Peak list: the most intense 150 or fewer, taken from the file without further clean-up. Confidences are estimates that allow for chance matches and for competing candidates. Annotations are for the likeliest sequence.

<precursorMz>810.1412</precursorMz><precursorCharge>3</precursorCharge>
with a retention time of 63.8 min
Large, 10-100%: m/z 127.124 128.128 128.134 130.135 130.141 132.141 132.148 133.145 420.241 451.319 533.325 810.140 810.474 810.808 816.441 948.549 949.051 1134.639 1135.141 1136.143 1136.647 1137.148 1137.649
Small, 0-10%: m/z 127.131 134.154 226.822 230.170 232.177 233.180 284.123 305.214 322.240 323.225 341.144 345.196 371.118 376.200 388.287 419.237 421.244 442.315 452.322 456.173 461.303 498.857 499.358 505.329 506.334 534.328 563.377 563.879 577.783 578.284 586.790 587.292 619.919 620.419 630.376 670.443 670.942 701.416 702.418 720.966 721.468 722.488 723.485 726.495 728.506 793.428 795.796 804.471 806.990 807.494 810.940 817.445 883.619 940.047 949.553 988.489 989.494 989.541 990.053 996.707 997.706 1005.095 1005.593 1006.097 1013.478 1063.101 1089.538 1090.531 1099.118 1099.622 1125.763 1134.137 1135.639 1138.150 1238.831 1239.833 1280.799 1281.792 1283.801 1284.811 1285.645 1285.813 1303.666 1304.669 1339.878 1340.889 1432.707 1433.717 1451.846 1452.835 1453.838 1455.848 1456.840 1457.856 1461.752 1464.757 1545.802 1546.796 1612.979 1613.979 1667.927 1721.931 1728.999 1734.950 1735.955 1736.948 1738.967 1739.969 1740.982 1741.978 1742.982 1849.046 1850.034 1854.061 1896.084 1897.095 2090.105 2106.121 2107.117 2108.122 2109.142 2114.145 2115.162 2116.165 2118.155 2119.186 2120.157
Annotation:
- y1 +K[TMTpro], 451.319
- y2 +K[TMTpro], 883.619
- y2^2+, 442.315
- y3 +I, 996.707
- y3^2+, 498.857
- y4^2+ +E, 563.377
- y5 +I, 1238.831
- y5^2+, 619.919
- y6 +T, 1339.878
- y6^2+, 670.443
- y7^2+ +T, 720.966
- y9 +GD, 1612.979
- y9^2+, 806.990
- y12 +PAD, 1896.084
- y12^2+, 948.549
- y13^2+ +I, 1005.095
- b1 +[TMTpro]-D, 420.241
- b2 +I, 533.325
- b3 +P, 630.376
- b4 +A, 701.416
- b5 +D, 816.441
- b7 +GD, 988.489
- b8 +T, 1089.538
- b10 +TI, 1303.666
- b11 +E, 1432.707
- b12 +I, 1545.802
- a2, 505.329
- precursor-NH3^3+, 804.471
- precursor^3+, 810.140
- int. PAD, 284.123
- int. PADG, 341.144
- int. PADGD, 456.173
- tag ion, 305.214
- reporter ion, 127.124
- reporter ion, 127.131
- reporter ion, 128.128
- reporter ion, 128.134
- reporter ion, 130.135
- reporter ion, 130.141
- reporter ion, 132.141
- reporter ion, 132.148
- reporter ion, 133.145
- reporter ion, 134.154
- b1 M+1, 421.244
- y1 M+1, 452.322
- y3^2+ M+1, 499.358
- a2 M+1, 506.334
- b2 M+1, 534.328
- y4^2+ M+1, 563.879
- y5^2+ M+1, 620.419
- y6^2+ M+1, 670.942
- b4 M+1, 702.418
- y7^2+ M+1, 721.468
- y9^2+ M+1, 807.494
- precursor^3+ M+1, 810.474
- precursor^3+ M+2, 810.808
- b5 M+1, 817.445
- y12^2+ M+1, 949.051
- y12^2+ M+2, 949.553
- b7 M+1, 989.494
- y3 M+1, 997.706
- y13^2+ M+1, 1005.593
- y13^2+ M+2, 1006.097
- y5 M+1, 1239.833
- b10 M+1, 1304.669
- y6 M+1, 1340.889
- b11 M+1, 1433.717
- b12 M+1, 1546.796
- y9 M+1, 1613.979
- y12 M+1, 1897.095
ID: [TMTpro]-DIPADGDTTIEIK[TMTpro]K[TMTpro]
Assignment confidence: 0.99
Theoretical neutral mass: 2427.4042 Da; Error: -1.0 ppm; Share of listed intensity explained: 70%; Cleavages seen: 12 of 13; Precursor neutral mass: 2427.402 Da; Residues whose order the peaks leave open: G6-D7

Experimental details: Sample source (organism): Bdellovibrio bacteriovorus HD100. Sample details: strain: HD100 and K-12 MG1655; material: cell pellet; genotype: wild type; medium: Ca/HEPES buffer. Proteolysis: trypsin. Instrument used: Orbitrap Fusion Lumos.